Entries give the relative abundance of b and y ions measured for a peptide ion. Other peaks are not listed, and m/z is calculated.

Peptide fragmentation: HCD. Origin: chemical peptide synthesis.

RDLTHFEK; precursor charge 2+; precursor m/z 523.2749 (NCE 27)
147.113 = 30 <y1>
272.135 = 3 <b2>
276.155 = 26 <y2>
312.167 = 22 <b5++>
385.219 = 4 <b3>
385.701 = 21 <b6++>
423.224 = 24 <y3>
450.222 = 100 <b7++>
486.267 = 8 <b4>
560.283 = 6 <y4>
623.326 = 38 <b5>
661.330 = 3 <y5>
770.394 = 31 <b6>
774.414 = 5 <y6>
889.441 = 2 <y7>
899.437 = 31 <b7>

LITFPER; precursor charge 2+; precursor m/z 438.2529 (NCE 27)
175.119 = 4 <y1>
227.175 = 15 <b2>
304.162 = 1 <y2>
325.169 = 1 <y5++>
328.223 = 3 <b3>
381.711 = 1 <y6++>
401.214 = 16 <y3>
548.283 = 12 <y4>
649.330 = 100 <y5>
762.414 = 6 <y6>

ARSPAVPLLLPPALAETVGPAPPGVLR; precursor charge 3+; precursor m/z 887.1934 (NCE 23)
175.119 = 4 <y1>
288.203 = 3 <y2>
319.703 = 13 <y6++>
396.740 = 3 <b8++>
403.748 = 14 <y8++>
432.259 = 3 <y9++>
453.282 = 10 <b9++>
481.793 = 3 <y10++>
509.824 = 7 <b10++>
532.317 = 3 <y11++>
541.346 = 2 <y5>
558.350 = 2 <b11++>
582.336 = 12 <b6>
638.398 = 28 <y6>
642.395 = 2 <b13++>
698.937 = 12 <b14++>
734.456 = 12 <b15++>
792.473 = 5 <b8>
798.977 = 12 <b16++>
806.488 = 81 <y8>
821.470 = 56 <y17++>
849.501 = 21 <b17++>
863.510 = 100 <y9>
899.035 = 22 <b18++>
905.557 = 13 <b9>
927.546 = 51 <b19++>
962.578 = 15 <y10>
1011.591 = 9 <b21++>
1018.641 = 63 <b10>
1039.622 = 2 <y21++>
1063.626 = 8 <y11>
1192.668 = 5 <y12>
1263.706 = 3 <y13>
1283.783 = 2 <b13>
1544.880 = 2 <y16>
1641.932 = 5 <y17>
1854.085 = 2 <b19>

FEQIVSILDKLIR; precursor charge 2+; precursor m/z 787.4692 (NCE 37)
175.119 = 16 <y1>
277.118 = 39 <b2>
288.203 = 5 <y2>
379.250 = 1 <y6++>
401.287 = 8 <y3>
405.177 = 80 <b3>
435.792 = 1 <y7++>
479.308 = 4 <y8++>
518.261 = 13 <b4>
528.842 = 5 <y9++>
529.382 = 59 <y4>
585.384 = 2 <y10++>
617.329 = 2 <b5>
644.409 = 16 <y5>
649.414 = 2 <y11++>
704.361 = 1 <b6>
757.493 = 30 <y6>
870.577 = 21 <y7>
957.609 = 100 <y8>
1056.678 = 92 <y9>
1169.762 = 30 <y10>
1297.820 = 11 <y11>
1426.863 = 1 <y12>

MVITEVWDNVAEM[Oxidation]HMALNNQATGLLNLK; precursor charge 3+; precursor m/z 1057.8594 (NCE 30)
147.113 = 7 <y1>
231.116 = 100 <b2>
260.197 = 8 <y2>
344.200 = 18 <b3>
374.240 = 31 <y3>
445.248 = 8 <b4>
487.324 = 23 <y4>
574.291 = 16 <b5>
657.429 = 18 <y6>
673.359 = 5 <b6>
758.477 = 19 <y7>
829.514 = 17 <y8>
993.001 = 8 <y18++>
1071.616 = 8 <y10>
1099.556 = 8 <y20++>
1185.659 = 22 <y11>
1250.110 = 17 <y22++>
1298.743 = 7 <y12>
1369.780 = 17 <y13>